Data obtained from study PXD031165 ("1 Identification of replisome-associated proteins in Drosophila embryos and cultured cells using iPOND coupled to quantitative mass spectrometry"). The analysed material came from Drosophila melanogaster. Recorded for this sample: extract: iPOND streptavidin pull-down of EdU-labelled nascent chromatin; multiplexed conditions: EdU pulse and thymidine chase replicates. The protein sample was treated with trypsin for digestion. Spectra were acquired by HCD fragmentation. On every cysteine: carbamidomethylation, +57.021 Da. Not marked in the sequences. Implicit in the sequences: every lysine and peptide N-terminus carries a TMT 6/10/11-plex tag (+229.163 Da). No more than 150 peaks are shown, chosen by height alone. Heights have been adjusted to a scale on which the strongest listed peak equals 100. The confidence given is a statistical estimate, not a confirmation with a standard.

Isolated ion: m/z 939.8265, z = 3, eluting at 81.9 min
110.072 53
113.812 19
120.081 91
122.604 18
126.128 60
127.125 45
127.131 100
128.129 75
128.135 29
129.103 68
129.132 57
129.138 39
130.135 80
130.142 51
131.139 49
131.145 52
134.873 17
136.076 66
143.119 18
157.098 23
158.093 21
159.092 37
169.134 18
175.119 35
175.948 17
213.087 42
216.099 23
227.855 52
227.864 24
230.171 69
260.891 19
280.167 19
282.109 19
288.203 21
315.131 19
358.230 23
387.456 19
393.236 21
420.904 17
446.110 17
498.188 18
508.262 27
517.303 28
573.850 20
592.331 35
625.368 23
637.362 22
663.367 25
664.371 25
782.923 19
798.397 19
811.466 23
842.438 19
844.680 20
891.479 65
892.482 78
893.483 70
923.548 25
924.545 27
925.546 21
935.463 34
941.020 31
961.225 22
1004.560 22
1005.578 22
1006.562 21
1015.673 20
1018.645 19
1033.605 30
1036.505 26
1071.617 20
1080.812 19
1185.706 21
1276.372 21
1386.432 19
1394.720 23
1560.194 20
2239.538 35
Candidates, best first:
* QYAALDLPDSSEDLFIANTHVLR, 90%
Calculated mass: 2816.4548 Da
Mass error: +1.0 ppm
Cleavages seen: 8 of 22
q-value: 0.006
Source protein: Nucleosome-remodeling factor subunit NURF301 (E(bx), Q9W0T1)
Position in protein: 171-193
Species: Drosophila melanogaster
Identified fragments: 110.072 [imm. H], 120.081 [imm. F], 126.128 [reporter ion], 127.125 [reporter ion], 127.131 [reporter ion], 128.129 [reporter ion], 128.135 [reporter ion], 129.132 [reporter ion], 129.138 [reporter ion], 130.135 [reporter ion], 130.142 [reporter ion], 131.139 [reporter ion], 131.145 [reporter ion], 136.076 [imm. Y], 158.093 [y1-NH3], 175.119 [y1], 230.171 [tag ion], 288.203 [y2], 358.230 [b1], 592.331 [b3], 663.367 [b4], 891.479 [b6], 923.548 [y8], 924.545 [y8 iso1], 925.546 [y8 iso2], 1004.560 [b7]